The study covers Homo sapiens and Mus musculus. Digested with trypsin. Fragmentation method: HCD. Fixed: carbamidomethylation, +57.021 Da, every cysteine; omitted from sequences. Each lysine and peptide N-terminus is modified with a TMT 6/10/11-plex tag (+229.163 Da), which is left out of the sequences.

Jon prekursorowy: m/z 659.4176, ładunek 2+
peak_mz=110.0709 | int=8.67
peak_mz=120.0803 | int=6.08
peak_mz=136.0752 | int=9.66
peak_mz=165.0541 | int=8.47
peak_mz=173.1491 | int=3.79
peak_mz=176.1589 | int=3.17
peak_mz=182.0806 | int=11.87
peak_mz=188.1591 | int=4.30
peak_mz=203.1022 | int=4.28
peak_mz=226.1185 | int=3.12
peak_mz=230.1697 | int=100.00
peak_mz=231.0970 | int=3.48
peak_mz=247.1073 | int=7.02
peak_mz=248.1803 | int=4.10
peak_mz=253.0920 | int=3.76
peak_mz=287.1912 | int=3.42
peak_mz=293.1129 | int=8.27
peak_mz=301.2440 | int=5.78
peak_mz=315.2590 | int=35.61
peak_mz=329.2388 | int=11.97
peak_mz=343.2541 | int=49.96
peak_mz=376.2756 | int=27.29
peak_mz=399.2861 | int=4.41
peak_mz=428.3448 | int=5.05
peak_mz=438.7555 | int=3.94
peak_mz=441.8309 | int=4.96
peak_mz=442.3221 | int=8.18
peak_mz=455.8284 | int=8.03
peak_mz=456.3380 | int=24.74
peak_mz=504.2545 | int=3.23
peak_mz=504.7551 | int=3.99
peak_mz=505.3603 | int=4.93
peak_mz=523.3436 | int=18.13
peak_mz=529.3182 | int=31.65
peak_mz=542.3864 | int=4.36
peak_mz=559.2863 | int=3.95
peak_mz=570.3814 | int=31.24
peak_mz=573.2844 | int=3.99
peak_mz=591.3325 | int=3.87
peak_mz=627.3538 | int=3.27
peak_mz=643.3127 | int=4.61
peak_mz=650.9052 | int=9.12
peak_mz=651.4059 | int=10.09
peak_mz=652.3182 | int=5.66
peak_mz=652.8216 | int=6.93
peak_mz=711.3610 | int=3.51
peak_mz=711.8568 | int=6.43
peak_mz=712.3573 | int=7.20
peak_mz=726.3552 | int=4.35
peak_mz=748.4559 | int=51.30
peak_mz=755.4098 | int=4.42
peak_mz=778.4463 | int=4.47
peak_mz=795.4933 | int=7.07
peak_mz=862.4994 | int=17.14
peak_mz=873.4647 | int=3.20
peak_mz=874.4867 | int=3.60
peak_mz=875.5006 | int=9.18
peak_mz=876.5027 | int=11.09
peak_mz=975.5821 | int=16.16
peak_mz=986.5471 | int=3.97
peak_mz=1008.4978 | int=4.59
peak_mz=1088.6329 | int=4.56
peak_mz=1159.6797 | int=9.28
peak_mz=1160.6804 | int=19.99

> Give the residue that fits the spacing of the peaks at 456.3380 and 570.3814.
A difference of 114.0434 is observed; it matches asparagine (N), residue mass 114.0429.

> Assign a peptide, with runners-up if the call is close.
IINPQFK
Confidence in the match: 0.99

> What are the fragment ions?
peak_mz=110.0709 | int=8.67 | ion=?
peak_mz=120.0803 | int=6.08 | ion=Imm-F
peak_mz=136.0752 | int=9.66 | ion=?
peak_mz=165.0541 | int=8.47 | ion=?
peak_mz=173.1491 | int=3.79 | ion=?
peak_mz=176.1589 | int=3.17 | ion=?
peak_mz=182.0806 | int=11.87 | ion=?
peak_mz=188.1591 | int=4.30 | ion=?
peak_mz=203.1022 | int=4.28 | ion=?
peak_mz=226.1185 | int=3.12 | ion=int(PQ)
peak_mz=230.1697 | int=100.00 | ion=cleaved tag
peak_mz=231.0970 | int=3.48 | ion=?
peak_mz=247.1073 | int=7.02 | ion=?
peak_mz=248.1803 | int=4.10 | ion=?
peak_mz=253.0920 | int=3.76 | ion=?
peak_mz=287.1912 | int=3.42 | ion=?
peak_mz=293.1129 | int=8.27 | ion=?
peak_mz=301.2440 | int=5.78 | ion=?
peak_mz=315.2590 | int=35.61 | ion=a1
peak_mz=329.2388 | int=11.97 | ion=?
peak_mz=343.2541 | int=49.96 | ion=b1
peak_mz=376.2756 | int=27.29 | ion=y1
peak_mz=399.2861 | int=4.41 | ion=?
peak_mz=428.3448 | int=5.05 | ion=a2
peak_mz=438.7555 | int=3.94 | ion=?
peak_mz=441.8309 | int=4.96 | ion=?
peak_mz=442.3221 | int=8.18 | ion=?
peak_mz=455.8284 | int=8.03 | ion=?
peak_mz=456.3380 | int=24.74 | ion=b2
peak_mz=504.2545 | int=3.23 | ion=?
peak_mz=504.7551 | int=3.99 | ion=?
peak_mz=505.3603 | int=4.93 | ion=?
peak_mz=523.3436 | int=18.13 | ion=y2
peak_mz=529.3182 | int=31.65 | ion=?
peak_mz=542.3864 | int=4.36 | ion=a3
peak_mz=559.2863 | int=3.95 | ion=?
peak_mz=570.3814 | int=31.24 | ion=b3
peak_mz=573.2844 | int=3.99 | ion=?
peak_mz=591.3325 | int=3.87 | ion=?
peak_mz=627.3538 | int=3.27 | ion=?
peak_mz=643.3127 | int=4.61 | ion=?
peak_mz=650.9052 | int=9.12 | ion=precursor-17(2+)
peak_mz=651.4059 | int=10.09 | ion=y3
peak_mz=652.3182 | int=5.66 | ion=?
peak_mz=652.8216 | int=6.93 | ion=?
peak_mz=711.3610 | int=3.51 | ion=?
peak_mz=711.8568 | int=6.43 | ion=?
peak_mz=712.3573 | int=7.20 | ion=?
peak_mz=726.3552 | int=4.35 | ion=?
peak_mz=748.4559 | int=51.30 | ion=y4
peak_mz=755.4098 | int=4.42 | ion=?
peak_mz=778.4463 | int=4.47 | ion=?
peak_mz=795.4933 | int=7.07 | ion=b5
peak_mz=862.4994 | int=17.14 | ion=y5
peak_mz=873.4647 | int=3.20 | ion=?
peak_mz=874.4867 | int=3.60 | ion=?
peak_mz=875.5006 | int=9.18 | ion=?
peak_mz=876.5027 | int=11.09 | ion=?
peak_mz=975.5821 | int=16.16 | ion=y6
peak_mz=986.5471 | int=3.97 | ion=?
peak_mz=1008.4978 | int=4.59 | ion=?
peak_mz=1088.6329 | int=4.56 | ion=?
peak_mz=1159.6797 | int=9.28 | ion=?
peak_mz=1160.6804 | int=19.99 | ion=?

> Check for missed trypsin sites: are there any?
It has none.

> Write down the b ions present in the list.
b1, b2, b3 and b5.

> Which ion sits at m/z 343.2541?
m/z 343.2541 is labelled b1, which refers to the first residue (I), charge 1+.